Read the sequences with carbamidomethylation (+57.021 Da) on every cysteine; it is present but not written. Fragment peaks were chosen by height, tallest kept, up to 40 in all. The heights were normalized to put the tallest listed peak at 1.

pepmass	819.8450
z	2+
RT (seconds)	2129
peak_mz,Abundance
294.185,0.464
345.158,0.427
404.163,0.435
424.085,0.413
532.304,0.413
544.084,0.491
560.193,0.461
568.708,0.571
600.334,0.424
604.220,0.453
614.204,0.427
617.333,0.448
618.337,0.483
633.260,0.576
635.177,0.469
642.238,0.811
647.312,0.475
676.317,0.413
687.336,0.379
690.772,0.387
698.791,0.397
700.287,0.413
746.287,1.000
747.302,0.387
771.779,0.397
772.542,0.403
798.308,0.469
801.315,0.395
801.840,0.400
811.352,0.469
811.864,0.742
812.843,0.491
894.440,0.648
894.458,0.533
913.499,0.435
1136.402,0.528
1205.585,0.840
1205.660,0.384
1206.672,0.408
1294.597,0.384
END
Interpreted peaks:
* 560.193 = y8-NH3 2+
* 568.708 = y8 2+
* 642.238 = y9 2+
* 698.791 = y10 2+
* 746.287 = y5
* 1136.402 = y8
Proposed peptides:
1) IELFCTEY(ph)QNNK	90%
Modified residues: phosphorylation on Y8
Chemical formula: C68H104N17O26PS
Calculated monoisotopic mass: 1637.6797 Da
Mass error: -2.6 ppm
Matched intensity: 19%
Protein match: COMM domain-containing protein 3 (COMMD3, Q9UBI1)
Species: Homo sapiens
Stretches of unproven order: I1-E2, C5-E7, Y8-K12

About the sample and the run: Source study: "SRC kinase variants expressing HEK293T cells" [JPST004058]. The biological source of the sample is Homo sapiens. Conditions of this sample: strain: HEK293T; material: cell lysate; extract: TiO2 phosphopeptide enrichment. Protease used: trypsin.